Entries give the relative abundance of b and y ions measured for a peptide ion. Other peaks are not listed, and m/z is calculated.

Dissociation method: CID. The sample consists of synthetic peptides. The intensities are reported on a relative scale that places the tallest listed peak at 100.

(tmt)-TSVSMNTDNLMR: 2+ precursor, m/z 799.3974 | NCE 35
306.16	2	y(2)
331.22	10	b(1)
418.25	16	b(2)
419.24	5	y(3)
517.32	21	b(3)
533.29	100	y(4)
590.78	2	y(10)(2+)
604.35	17	b(4)
648.31	5	y(5)
735.39	15	b(5)
749.36	8	y(6)
849.43	13	b(6)
863.40	10	y(7)
950.48	6	b(7)
994.44	11	y(8)
1065.51	86	b(8)
1081.48	36	y(9)
1179.55	14	b(9)
1180.54	17	y(10)
1267.58	22	y(11)
1292.64	10	b(10)
1423.68	11	b(11)

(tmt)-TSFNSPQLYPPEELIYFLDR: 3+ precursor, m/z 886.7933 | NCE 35
331.22	1	b(1)
403.23	1	y(3)
418.25	1	b(2)
550.30	5	y(4)
565.32	2	b(3)
679.36	7	b(4)
696.36	100	y(11)(2+)
713.36	7	y(5)
766.39	15	b(5)
777.90	10	y(12)(2+)
826.45	3	y(6)
834.44	3	y(13)(2+)
863.45	3	b(6)
939.53	2	y(7)
946.99	5	y(15)(2+)
990.51	2	y(16)(2+)
991.50	13	b(7)
1104.59	11	b(8)
1267.65	32	b(9)
1294.67	2	y(10)
1391.72	47	y(11)
1554.78	2	y(12)

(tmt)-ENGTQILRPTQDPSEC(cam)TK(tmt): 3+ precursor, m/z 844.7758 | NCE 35
359.21	2	b(1)
376.28	3	y(1)
473.26	2	b(2)
475.74	1	y(6)(2+)
477.32	1	y(2)
571.33	6	b(8)(2+)
631.32	1	b(4)
637.35	5	y(3)
670.38	1	b(10)(2+)
696.34	1	y(10)(2+)
734.41	2	b(11)(2+)
759.38	4	b(5)
766.40	3	y(4)
774.39	3	y(11)(2+)
791.92	100	b(12)(2+)
830.93	5	y(12)(2+)
872.47	3	b(6)
948.49	5	b(15)(2+)
950.48	68	y(6)
951.50	32	y(14)(2+)
985.55	2	b(7)
1028.50	1	b(16)(2+)
1030.54	2	y(16)(2+)
1065.51	1	y(7)
1079.03	2	b(17)(2+)
1087.56	7	y(17)(2+)
1141.65	1	b(8)
1391.67	3	y(10)
1582.84	3	b(12)

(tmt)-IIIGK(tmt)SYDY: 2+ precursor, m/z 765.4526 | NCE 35
343.25	10	b(1)
456.34	11	b(2)
492.35	6	b(5)(2+)
535.87	6	b(6)(2+)
569.42	6	b(3)
617.40	7	b(7)(2+)
626.44	5	b(4)
674.92	100	b(8)(2+)
904.46	2	y(5)
961.48	13	y(6)
1074.57	12	y(7)
1187.65	15	y(8)

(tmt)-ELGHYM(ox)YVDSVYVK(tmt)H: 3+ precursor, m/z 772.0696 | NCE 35
388.24	8	y(4)(2+)
481.29	15	y(6)(2+)
488.74	31	b(6)(2+)
513.33	31	y(2)
538.80	8	y(7)(2+)
570.27	38	b(7)(2+)
588.33	8	y(8)(2+)
612.40	77	y(3)
619.81	23	b(8)(2+)
666.38	15	b(4)
677.32	69	b(9)(2+)
720.84	100	b(10)(2+)
743.38	23	y(10)(2+)
824.92	8	y(11)(2+)
851.90	23	b(12)(2+)
874.53	8	y(5)
901.44	8	b(13)(2+)
921.96	8	y(13)(2+)
961.57	15	y(6)
978.50	8	y(14)(2+)
1076.59	23	y(7)
1080.07	46	b(14)(2+)

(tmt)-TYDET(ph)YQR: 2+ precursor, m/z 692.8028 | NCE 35
303.18	8	y(2)
331.22	4	b(1)
466.24	46	y(3)
494.28	5	b(2)
609.31	100	b(3)
647.25	5	y(4)
738.35	17	b(4)
776.30	18	y(5)
891.32	2	y(6)
919.36	2	b(5)
1054.39	2	y(7)
1082.43	1	b(6)
1210.49	8	b(7)

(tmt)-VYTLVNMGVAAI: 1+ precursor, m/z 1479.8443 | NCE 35
492.30	7	b(2)
593.35	6	b(3)
706.43	22	b(4)
805.50	36	b(5)
919.55	38	b(6)
1050.59	49	b(7)
1107.61	37	b(8)
1206.68	100	b(9)
1277.71	82	b(10)
1348.75	96	b(11)

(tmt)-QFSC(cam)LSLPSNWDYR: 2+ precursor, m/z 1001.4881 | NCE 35
338.18	51	y(2)
358.23	14	b(1)
453.21	2	y(3)
505.30	12	b(2)
592.33	10	b(3)
639.29	3	y(4)
752.36	22	b(4)
753.33	8	y(5)
822.88	1	y(13)(2+)
840.36	5	y(6)
865.44	30	b(5)
937.42	100	y(7)
952.48	51	b(6)
1050.50	17	y(8)
1065.56	56	b(7)
1137.53	31	y(9)
1162.61	1	b(8)
1249.64	3	b(9)
1250.62	13	y(10)
1363.69	6	b(10)
1410.65	10	y(11)
1497.68	16	y(12)
1549.77	3	b(11)
1644.75	20	y(13)
1664.79	52	b(12)
1827.86	4	b(13)

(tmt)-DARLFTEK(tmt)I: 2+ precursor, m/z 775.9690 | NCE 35
345.20	2	b(1)
416.23	1	b(2)
489.36	5	y(2)
572.34	2	b(3)
603.87	100	y(8)(2+)
618.40	1	y(3)
710.42	8	b(8)(2+)
719.45	17	y(4)
866.52	2	y(5)
979.60	3	y(6)
1062.58	3	b(7)
1206.74	2	y(8)

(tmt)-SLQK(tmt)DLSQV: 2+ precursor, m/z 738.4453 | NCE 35
317.20	3	b(1)
430.29	3	b(2)
458.31	6	b(4)(2+)
515.82	100	b(5)(2+)
558.34	5	b(3)
572.36	21	b(6)(2+)
615.88	19	b(7)(2+)
679.91	56	b(8)(2+)
915.60	2	b(4)
918.55	5	y(6)
1030.63	4	b(5)
1046.60	4	y(7)
1143.71	2	b(6)
1159.69	4	y(8)
1230.75	2	b(7)

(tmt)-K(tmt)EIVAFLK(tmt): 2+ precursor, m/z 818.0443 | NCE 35
376.28	90	y(1)
464.82	12	b(4)(2+)
489.36	60	y(2)
500.33	28	b(5)(2+)
573.87	37	b(6)(2+)
587.43	73	b(1)
630.41	15	b(7)(2+)
636.43	73	y(3)
707.47	93	y(4)
716.47	100	b(2)
806.53	42	y(5)
829.55	66	b(3)
919.62	68	y(6)
928.62	86	b(4)
999.66	83	b(5)
1048.66	76	y(7)
1146.73	84	b(6)
1259.81	91	b(7)

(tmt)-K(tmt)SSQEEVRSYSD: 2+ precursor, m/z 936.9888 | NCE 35
574.32	32	b(6)(2+)
587.43	29	b(1)
623.86	21	b(7)(2+)
627.27	9	y(5)
674.46	12	b(2)
701.91	65	b(8)(2+)
726.34	97	y(6)
745.42	15	b(9)(2+)
761.49	6	b(3)
826.95	53	b(10)(2+)
855.38	41	y(7)
870.47	100	b(11)(2+)
889.55	21	b(4)
984.43	9	y(8)
1018.59	47	b(5)
1112.49	3	y(9)
1147.64	97	b(6)
1199.52	12	y(10)
1246.70	18	b(7)
1286.55	41	y(11)

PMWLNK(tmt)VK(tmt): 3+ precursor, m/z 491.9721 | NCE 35
229.10	7	b(2)
376.28	13	y(1)
415.18	8	b(3)
416.80	10	y(3)(2+)
473.83	44	y(4)(2+)
475.34	17	y(2)
500.29	10	b(6)(2+)
528.26	4	b(4)
530.37	34	y(5)(2+)
549.82	9	b(7)(2+)
623.41	100	y(6)(2+)
642.31	2	b(5)
688.93	14	y(7)(2+)

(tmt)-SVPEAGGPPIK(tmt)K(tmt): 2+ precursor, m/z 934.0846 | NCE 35
317.20	18	b(1)
376.28	10	y(1)
416.27	39	b(2)
549.38	3	y(6)(2+)
577.89	6	y(7)(2+)
613.41	17	y(8)(2+)
642.37	20	b(4)
677.93	1	y(9)(2+)
713.40	16	b(5)
726.45	100	y(10)(2+)
733.53	16	y(2)
746.45	16	b(11)(2+)
770.42	11	b(6)
775.99	21	y(11)(2+)
827.45	27	b(7)
846.62	6	y(3)
924.50	29	b(8)
943.67	6	y(4)
1021.55	1	b(9)
1040.72	37	y(5)
1097.74	16	y(6)
1134.64	8	b(10)
1154.77	30	y(7)
1225.80	28	y(8)
1354.85	2	y(9)
1451.90	95	y(10)
1491.89	10	b(11)
1550.97	5	y(11)